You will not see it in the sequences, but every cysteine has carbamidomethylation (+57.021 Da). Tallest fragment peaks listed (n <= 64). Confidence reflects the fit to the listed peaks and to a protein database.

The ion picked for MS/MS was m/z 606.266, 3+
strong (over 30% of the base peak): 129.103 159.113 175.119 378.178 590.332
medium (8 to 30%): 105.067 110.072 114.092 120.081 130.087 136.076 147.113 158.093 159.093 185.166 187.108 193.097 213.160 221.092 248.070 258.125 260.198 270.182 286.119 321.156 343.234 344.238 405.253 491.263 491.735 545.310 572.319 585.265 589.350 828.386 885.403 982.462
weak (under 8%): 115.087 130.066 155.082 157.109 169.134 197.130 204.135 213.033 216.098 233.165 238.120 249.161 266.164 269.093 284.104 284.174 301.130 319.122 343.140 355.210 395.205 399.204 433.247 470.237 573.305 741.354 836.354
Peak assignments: y1 = 147.113; y2 = 284.174; y3 = 355.210; y4 = 470.237; y5 = 585.265; y7 = 741.354; y8 = 828.386; y9 = 885.403; y10 = 982.462; y10++ = 491.735; b2 = 187.108; y1-H2O = 129.103; y1-NH3 = 130.087; y2-H2O = 266.164; a2 = 159.113; H immonium = 110.072; W immonium = 159.093
Leading candidate: SVSCWNTPGSGVDDAHK
Confidence: 0.99
Runners-up: nothing close
PTMs: only the fixed ones | Cleavages seen: 10 of 16 | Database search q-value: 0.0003 | Protein: 3'(2'),5'-bisphosphate nucleotidase (NCU05342, Q1K8M2) | Precursor neutral mass: 1815.776 Da | Residues whose order the peaks leave open: S1-V2, S3-T7, G11-V12

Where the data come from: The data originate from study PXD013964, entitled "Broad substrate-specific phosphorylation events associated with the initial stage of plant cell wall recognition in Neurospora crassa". The biological material was derived from Neurospora crassa. Conditions of this sample: strain: FGSC 2489; genotype: wild type; medium: Vogel's salts, pre-grown on 2% sucrose; treatment: D-galacturonic acid + L-rhamnose; dose: 1 mM each; time: 2 minute. Protein digestion was performed with trypsin. MS/MS acquired on Q Exactive.